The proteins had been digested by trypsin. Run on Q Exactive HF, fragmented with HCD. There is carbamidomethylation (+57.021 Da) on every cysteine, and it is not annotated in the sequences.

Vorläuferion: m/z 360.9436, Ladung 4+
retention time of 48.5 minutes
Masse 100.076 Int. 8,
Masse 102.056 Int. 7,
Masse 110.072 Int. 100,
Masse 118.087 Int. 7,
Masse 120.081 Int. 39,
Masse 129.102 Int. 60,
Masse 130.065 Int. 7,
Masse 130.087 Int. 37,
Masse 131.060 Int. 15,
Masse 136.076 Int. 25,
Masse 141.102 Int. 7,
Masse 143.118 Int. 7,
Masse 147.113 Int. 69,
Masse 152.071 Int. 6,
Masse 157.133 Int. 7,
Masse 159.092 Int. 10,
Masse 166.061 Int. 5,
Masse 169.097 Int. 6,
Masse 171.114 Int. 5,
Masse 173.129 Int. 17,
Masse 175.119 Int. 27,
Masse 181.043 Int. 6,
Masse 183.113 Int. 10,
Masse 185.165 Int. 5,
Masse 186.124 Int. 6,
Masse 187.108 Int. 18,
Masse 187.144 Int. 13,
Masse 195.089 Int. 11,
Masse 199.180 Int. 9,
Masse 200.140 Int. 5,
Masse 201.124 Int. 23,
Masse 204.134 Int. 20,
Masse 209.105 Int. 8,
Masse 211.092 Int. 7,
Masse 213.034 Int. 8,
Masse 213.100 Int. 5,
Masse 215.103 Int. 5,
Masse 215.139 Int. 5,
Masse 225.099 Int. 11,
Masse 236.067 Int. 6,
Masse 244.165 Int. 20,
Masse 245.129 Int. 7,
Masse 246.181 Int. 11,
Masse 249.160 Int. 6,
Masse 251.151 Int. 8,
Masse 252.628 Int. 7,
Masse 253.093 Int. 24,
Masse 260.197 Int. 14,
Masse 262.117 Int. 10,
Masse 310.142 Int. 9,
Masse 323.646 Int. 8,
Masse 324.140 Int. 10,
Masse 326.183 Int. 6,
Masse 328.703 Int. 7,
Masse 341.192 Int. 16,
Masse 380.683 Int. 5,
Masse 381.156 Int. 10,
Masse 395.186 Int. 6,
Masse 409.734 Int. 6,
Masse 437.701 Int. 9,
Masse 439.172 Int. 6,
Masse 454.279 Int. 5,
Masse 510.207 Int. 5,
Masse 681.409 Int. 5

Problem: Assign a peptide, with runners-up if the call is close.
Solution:
1. LDHWAHNLLHGK, 99%

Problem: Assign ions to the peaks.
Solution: 110.072 is imm. H, 129.102 is y1-H2O, 130.087 is y1-NH3, 147.113 is y1, 159.092 is imm. W, 186.124 is y2-H2O, 187.108 is y2-NH3, 201.124 is a2, 204.134 is y2, 341.192 is y3, 380.683 is b6^2, 395.186 is int(HWA), 409.734 is y7^2, 437.701 is b7^2, 439.172 is int(DHW), 454.279 is y4, 510.207 is int(DHWA), 681.409 is y6

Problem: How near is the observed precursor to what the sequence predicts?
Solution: theoretical_mz=360.9428; error=+2.1 ppm.

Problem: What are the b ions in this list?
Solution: b6 and b7.

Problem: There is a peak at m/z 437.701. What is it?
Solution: m/z 437.701 is b7^2: the first 7 residues (LDHWAHN), charge 2+.